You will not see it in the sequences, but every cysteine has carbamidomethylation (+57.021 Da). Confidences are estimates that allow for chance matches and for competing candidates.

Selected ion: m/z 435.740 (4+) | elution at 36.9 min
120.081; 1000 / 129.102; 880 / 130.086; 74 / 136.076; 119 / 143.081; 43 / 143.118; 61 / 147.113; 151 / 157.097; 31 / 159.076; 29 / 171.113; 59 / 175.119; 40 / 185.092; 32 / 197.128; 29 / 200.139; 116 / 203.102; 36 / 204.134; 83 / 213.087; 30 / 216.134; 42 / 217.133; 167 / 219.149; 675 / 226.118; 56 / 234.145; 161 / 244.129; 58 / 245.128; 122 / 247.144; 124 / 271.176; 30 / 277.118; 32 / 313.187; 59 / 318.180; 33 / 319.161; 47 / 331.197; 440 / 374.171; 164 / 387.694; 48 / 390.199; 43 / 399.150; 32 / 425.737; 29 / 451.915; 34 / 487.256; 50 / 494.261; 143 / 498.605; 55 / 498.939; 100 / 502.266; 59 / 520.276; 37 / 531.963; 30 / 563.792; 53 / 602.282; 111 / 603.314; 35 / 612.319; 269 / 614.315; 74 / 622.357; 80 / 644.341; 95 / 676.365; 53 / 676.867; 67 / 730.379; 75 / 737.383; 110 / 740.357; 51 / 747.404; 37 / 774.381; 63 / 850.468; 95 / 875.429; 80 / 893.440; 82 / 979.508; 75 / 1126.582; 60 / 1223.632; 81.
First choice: FVAAKPFELDKYPSK (confident, 99%)
Modified residues: none | Chemical formula: C84H126N18O22 | Calculated monoisotopic mass: 1738.9294 Da | Share of listed intensity explained: 86% | Protein match: Trimethylamine-N-oxide reductase 1 (torA, P58360) | Observed mass: 1738.931 Da | Residues the ladder does not order: F1-V2
Annotated peaks: {"imm F": 120.081, "y1-H2O": 129.102, "a2": 219.149, "y3": 331.197, "y10^2": 612.319, "int PF-CO": 217.133, "int PFE": 374.171, "y2": 234.145, "y1": 147.113, "y4": 494.261, "b2": 247.144, "int PF": 245.128, "imm Y": 136.076, "int AK": 200.139, "int PFELD": 602.282, "y6": 737.383, "y7": 850.468, "y10": 1223.632, "y5": 622.357, "y8": 979.508, "int PFELDK": 730.379, "y1-NH3": 130.086, "y11^2 isotope": 676.867, "int VA-CO": 143.118, "y9": 1126.582, "y3-H2O": 313.187, "int VA": 171.113, "int KPFE": 502.266, "int DK": 244.129, "y13^3": 498.605, "y11^2": 676.365, "y9^2": 563.792, "int PFEL": 487.256, "int AA": 143.081, "int FEL": 390.199, "y2-H2O": 216.134, "y13^2": 747.404, "int LDKY": 520.276, "y10-H2O^2": 603.314, "b3": 318.180, "int FE": 277.118, "int PS": 185.092, "y3-H2O^2": 157.097, "int AAK": 271.176, "y7^2": 425.737}

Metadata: Species of origin: Escherichia coli. Recorded for this sample: run type: fraction series; strain: K12; material: cells; treatment: photo-leucine labelling and in-cell UV crosslinking; dose: 0.75 mM photo-leucine; time: 22 h growth; medium: M9 minimal medium with 0.2% glucose; extract: membrane fraction, crosslinked peptides enriched by SCX and SEC; fraction: SCX20_SEC10. The proteins were cleaved with trypsin. The experiment used Orbitrap Fusion Lumos as its mass spectrometer.